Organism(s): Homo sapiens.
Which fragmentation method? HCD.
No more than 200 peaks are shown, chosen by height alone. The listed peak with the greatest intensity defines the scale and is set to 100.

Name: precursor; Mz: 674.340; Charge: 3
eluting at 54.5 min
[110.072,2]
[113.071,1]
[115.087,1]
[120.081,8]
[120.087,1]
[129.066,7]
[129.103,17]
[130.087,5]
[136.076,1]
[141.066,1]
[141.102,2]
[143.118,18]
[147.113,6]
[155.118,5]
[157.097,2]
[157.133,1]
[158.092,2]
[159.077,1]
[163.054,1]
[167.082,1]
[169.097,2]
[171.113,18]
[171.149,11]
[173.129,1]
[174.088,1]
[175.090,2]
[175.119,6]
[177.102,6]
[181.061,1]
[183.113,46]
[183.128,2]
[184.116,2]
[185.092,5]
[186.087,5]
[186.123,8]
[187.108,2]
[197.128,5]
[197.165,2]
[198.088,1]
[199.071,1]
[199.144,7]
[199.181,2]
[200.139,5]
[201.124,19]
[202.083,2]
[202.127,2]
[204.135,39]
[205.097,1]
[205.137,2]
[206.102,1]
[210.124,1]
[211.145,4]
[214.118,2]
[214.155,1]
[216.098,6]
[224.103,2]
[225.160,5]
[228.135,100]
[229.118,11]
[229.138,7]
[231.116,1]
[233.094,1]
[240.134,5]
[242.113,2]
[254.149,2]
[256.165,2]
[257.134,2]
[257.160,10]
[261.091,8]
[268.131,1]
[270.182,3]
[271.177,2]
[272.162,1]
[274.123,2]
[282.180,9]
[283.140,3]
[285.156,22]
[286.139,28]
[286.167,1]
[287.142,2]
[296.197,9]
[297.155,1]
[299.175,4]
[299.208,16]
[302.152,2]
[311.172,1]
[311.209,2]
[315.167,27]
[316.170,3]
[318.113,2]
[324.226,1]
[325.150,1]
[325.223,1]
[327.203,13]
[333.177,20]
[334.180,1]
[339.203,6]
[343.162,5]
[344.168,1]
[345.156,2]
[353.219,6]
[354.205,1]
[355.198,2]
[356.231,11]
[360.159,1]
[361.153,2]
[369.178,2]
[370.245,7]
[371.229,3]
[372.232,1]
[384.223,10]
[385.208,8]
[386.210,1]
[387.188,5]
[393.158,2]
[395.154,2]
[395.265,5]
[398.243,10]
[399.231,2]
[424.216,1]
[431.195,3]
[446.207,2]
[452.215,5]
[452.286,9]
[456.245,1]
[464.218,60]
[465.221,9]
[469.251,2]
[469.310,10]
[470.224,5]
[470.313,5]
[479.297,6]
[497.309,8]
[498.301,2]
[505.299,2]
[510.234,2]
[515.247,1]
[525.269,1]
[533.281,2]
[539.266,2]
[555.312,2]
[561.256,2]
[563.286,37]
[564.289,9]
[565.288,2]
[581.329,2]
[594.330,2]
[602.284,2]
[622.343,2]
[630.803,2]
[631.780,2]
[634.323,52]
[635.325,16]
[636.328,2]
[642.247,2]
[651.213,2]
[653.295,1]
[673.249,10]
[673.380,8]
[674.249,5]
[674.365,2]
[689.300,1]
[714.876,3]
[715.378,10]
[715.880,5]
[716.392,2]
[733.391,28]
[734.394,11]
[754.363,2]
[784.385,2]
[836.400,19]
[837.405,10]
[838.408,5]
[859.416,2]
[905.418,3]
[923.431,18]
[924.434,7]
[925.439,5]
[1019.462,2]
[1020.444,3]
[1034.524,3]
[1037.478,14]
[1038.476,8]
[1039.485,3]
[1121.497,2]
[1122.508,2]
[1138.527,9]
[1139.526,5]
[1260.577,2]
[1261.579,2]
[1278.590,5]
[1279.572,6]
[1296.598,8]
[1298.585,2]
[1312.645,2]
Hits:
  AVVGIDLGTTNSC(+57.02)VAVMEGK (very strong)
Chemical formula: C84H145N23O30S2 | Explained intensity: 41% | Species: Homo sapiens | Observed mass: 2019.998 Da | Order not shown by the fragments: A1-V2, I5-D6, L7-G8, T9-C13
Interpreted peaks: 129.103 y1-H2O, 130.087 y1-NH3, 143.118 a2, 147.113 y1, 171.113 b2, 186.123 y2-H2O, 187.108 y2-NH3, 204.135 y2, 205.137 y2 13C, 254.149 int LGT-H2O, 256.165 int VVG, 270.182 b3, 272.162 int LGT, 286.139 int GID, 287.142 int GID 13C, 299.208 a4, 302.152 int AVM, 315.167 y3-H2O, 316.170 y3-H2O 13C, 318.113 int MEG, 327.203 b4, 333.177 y3, 334.180 y3 13C, 360.159 int VME, 385.208 int VGID, 386.210 int VGID 13C, 387.188 int DLGT, 431.195 int AVME, 446.207 y4-H2O, 464.218 y4, 465.221 y4 13C, 555.312 b6, 563.286 y5, 564.289 y5 13C, 565.288 y5 13C2, 634.323 y6, 635.325 y6 13C, 636.328 y6 13C2, 715.378 y7-H2O, 733.391 y7, 734.394 y7 13C, 1278.590 y12-H2O, 1279.572 y12-NH3, 1296.598 y12